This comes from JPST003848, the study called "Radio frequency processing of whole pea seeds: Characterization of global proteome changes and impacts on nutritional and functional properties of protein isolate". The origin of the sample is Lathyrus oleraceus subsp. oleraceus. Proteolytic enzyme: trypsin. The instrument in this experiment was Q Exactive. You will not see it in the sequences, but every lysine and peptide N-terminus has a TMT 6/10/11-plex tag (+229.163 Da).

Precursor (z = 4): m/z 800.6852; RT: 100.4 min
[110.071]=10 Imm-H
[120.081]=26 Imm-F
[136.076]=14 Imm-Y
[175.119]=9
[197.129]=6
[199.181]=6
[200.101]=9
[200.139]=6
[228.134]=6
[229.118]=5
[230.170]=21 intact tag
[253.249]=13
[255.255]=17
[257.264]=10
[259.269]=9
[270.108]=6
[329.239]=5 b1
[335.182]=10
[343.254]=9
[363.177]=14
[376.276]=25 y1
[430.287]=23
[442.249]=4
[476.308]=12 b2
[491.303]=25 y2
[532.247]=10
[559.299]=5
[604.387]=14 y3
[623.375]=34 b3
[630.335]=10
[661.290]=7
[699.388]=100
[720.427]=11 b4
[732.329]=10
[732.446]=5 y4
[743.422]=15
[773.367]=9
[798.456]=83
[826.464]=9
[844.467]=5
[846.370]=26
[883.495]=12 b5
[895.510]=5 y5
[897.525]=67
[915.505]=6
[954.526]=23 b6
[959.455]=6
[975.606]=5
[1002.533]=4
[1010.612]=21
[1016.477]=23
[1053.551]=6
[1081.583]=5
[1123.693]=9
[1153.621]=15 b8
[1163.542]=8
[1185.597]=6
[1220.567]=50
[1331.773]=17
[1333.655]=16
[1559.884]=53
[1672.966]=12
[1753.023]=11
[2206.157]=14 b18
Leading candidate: VFFPYAQAAIFLVEHGADVYQIDK (confidence 99%)
PTMs: only the fixed ones
Molecular formula: C148[13C]8H229N31[15N]2O39
Monoisotopic mass: 3198.7160 Da
Precursor error: -1.3 ppm
Explained intensity: 26%
Cleavages seen: 13 of 23
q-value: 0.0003
Species: Pisum sativum
Neutral mass: 3198.712 Da
Stretches of unproven order: Q7-A8, A9-D18
Another precursor seems to contribute: LSPGDVVIIPAGHPVAITASSNLNLLGFGINAENNER, 5+, precursor 800.64. Ions: y1 175.119, b2 430.287, y4 532.247, y5 661.290, b5 699.388, y6 732.329, b6 798.456, y7 846.370, b7 897.525, y8 959.455, b8 1010.612, y9 1016.477, b9 1123.693, y10 1163.542, y11 1220.567, y12 1333.655, b16 1753.023